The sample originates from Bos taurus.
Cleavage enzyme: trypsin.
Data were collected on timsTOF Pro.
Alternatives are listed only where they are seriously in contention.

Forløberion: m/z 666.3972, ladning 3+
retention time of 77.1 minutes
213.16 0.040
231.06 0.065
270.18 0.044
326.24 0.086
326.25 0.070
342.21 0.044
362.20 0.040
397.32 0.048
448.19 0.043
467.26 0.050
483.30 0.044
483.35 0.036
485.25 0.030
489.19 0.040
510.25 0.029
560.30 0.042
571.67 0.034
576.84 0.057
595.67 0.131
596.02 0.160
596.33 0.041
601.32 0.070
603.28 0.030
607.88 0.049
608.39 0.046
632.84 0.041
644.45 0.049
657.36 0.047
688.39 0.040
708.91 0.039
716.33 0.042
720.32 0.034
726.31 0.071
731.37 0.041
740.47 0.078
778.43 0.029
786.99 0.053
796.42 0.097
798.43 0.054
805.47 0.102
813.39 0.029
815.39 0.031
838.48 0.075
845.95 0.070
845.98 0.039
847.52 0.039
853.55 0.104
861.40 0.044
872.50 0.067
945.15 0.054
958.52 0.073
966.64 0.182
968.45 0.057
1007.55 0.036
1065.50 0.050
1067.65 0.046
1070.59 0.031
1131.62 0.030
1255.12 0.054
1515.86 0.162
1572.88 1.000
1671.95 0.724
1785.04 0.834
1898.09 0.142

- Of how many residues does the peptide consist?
  Peptide length = 19 residues.

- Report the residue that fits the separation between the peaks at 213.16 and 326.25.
  A difference of 113.09 is observed; it matches leucine or isoleucine (L/I), residue mass 113.08.

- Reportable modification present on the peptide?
  No, none.

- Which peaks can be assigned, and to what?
  y7 = 740.47; y8 = 853.55; y9 = 966.64; y11++ = 607.88; y14 = 1515.86; y15 = 1572.88; y16 = 1671.95; y17 = 1785.04; y18 = 1898.09; b2 = 213.16; b3 = 326.25; y15-NH3++ = 778.43; int. LVG = 270.18

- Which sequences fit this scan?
  VLLVGADDFTLLGRPLLGK, 99%